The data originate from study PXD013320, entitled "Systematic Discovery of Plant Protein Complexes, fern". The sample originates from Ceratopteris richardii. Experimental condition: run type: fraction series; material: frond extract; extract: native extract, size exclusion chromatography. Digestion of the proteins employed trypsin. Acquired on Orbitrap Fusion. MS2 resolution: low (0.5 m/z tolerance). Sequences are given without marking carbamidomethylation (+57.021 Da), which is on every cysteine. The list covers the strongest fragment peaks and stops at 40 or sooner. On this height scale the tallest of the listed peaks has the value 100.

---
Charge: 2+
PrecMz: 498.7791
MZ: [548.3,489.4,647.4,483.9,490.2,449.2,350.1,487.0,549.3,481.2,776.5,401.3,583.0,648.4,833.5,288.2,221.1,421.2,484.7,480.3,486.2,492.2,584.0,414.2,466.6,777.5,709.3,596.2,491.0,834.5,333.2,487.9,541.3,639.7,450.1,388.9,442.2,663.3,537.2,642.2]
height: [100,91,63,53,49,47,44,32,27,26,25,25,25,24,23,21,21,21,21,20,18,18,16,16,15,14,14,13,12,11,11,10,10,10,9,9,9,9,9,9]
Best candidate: YGEVFLLR - confident
Modifications: none
Molecular formula: C48H73N11O12
Intensity explained: 60%
Bonds covered: 6 of 7
Protein's organism: Ceratopteris richardii
Order not fixed by the main ion series: L7-R8
Assigned peaks: b2 = 221.1; y2 = 288.2; b3 = 350.1; y6^2+ = 388.9; y3 = 401.3; a4 = 421.2; b4 = 449.2; b4 isotope = 450.1; p-H2O^2+ = 489.4; y4 = 548.3; y4 isotope = 549.3; b5 = 596.2; y5 = 647.4; y5 isotope = 648.4; b6 = 709.3; y6 = 776.5; y6 isotope = 777.5; y7 = 833.5; y7 isotope = 834.5